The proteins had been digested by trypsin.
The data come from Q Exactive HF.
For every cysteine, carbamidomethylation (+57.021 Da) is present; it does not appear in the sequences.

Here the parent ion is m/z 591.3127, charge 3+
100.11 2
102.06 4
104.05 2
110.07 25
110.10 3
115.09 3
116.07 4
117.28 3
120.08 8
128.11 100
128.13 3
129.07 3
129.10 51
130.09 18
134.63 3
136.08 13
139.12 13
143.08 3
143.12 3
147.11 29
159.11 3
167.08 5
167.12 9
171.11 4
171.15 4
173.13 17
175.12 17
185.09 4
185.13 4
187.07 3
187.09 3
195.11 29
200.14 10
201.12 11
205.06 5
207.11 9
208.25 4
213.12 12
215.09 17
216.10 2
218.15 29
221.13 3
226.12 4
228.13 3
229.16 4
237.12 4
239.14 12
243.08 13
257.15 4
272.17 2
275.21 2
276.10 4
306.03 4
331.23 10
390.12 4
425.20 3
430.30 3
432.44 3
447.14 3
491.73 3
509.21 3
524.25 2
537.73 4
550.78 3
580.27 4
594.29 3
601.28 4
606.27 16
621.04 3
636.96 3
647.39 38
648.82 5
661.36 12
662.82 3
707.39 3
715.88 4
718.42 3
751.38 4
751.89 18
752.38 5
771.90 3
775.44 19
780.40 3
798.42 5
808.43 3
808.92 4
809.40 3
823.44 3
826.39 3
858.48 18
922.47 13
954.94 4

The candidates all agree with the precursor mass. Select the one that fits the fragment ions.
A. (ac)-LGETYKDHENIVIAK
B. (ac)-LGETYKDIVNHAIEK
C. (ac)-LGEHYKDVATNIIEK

It is A, (ac)-LGETYKDHENIVIAK.

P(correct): 85%
Interpreted peaks: 102.06 [imm. E] | 110.07 [imm. H] | 128.11 [a1] | 129.10 [y1-H2O] | 130.09 [y1-NH3] | 136.08 [imm. Y] | 147.11 [y1] | 185.13 [a2] | 195.11 [b2-H2O] | 200.14 [y2-H2O] | 201.12 [y2-NH3] | 213.12 [b2] | 218.15 [y2] | 331.23 [y3] | 425.20 [b7^2+] | 430.30 [y4] | 606.27 [b5] | 662.82 [b11-H2O^2+] | 715.88 [y12^2+] | 771.90 [y13-NH3^2+] | 780.40 [y13^2+] | 808.92 [y14^2+]